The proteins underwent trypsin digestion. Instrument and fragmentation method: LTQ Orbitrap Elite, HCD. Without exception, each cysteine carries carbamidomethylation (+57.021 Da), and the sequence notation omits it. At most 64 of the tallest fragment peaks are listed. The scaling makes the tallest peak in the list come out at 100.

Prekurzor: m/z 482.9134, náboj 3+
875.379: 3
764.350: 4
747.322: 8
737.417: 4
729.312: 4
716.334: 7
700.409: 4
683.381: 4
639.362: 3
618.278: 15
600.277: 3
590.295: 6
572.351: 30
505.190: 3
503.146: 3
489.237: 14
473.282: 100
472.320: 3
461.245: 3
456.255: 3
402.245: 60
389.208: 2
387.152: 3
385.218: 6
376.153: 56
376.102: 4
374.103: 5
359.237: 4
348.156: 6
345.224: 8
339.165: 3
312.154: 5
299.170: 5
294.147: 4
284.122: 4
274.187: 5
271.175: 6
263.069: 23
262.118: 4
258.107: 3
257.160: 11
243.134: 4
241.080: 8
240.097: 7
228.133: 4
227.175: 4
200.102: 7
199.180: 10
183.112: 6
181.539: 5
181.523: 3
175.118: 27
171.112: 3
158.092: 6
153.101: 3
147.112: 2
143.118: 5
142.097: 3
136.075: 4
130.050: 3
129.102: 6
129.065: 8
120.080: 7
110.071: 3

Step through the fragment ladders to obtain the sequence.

The neutral mass calculated from the precursor m/z 482.9134 and charge 3+ is 1445.718 Da.

y ladder from the C-terminus, baseline water + proton = 19.018:
y1 175.118: +156.100 = R
y2 274.187: +99.069 = V
y3 345.224: +71.037 = A
y4 402.245: +57.021 = G
y5 473.282: +71.037 = A
y6 572.351: +99.069 = V
y7 700.409: +128.058 = Q
Intact peptide (MH+) less the final y ion: 746.32 = a gap (residues unknown)

From the N-terminus, the b series, with one proton (1.007) as its origin:
b2 263.069: +262.062 = a gap (could be D + M(+15.99), or M + M, in either order)
b3 376.153: +113.084 = L/I
b4 489.237: +113.084 = L/I
b5 618.278: +129.041 = E
b6 747.322: +129.044 = E
b7 875.379: +128.057 = Q

From these steps alone: <262.062>LLEEQVAGAVR. Leu and Ile weigh the same, so both are written L.

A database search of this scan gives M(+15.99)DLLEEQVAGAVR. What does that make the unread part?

262.062: M(+15.99)D, 262.062 by calculation
Whole peptide: calculated 1445.718 Da, measured 1445.718.

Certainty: 99%
Fragment ions:
mz,ion
129.07,internal AG
143.12,internal VA-CO
158.09,y(1)-NH3+
171.11,internal VA
175.12,y(1)+
199.18,internal LL-CO
200.10,internal AGA
227.18,internal LL
228.13,internal QV
240.10,internal EQ-H2O
243.13,internal LE
257.16,y(2)-NH3+
258.11,internal EQ
263.07,b(2)+
274.19,y(2)+
299.17,internal QVA
312.15,b(3)-CH4SO+
345.22,y(3)+
348.16,a(3)+
376.15,b(3)+
385.22,y(4)-NH3+
387.15,internal EEQ
402.25,y(4)+
456.26,y(5)-NH3+
461.25,a(4)+
473.28,y(5)+
489.24,b(4)+
572.35,y(6)+
618.28,b(5)+
683.38,y(7)-NH3+
700.41,y(7)+
729.31,b(6)-H2O+
747.32,b(6)+
875.38,b(7)+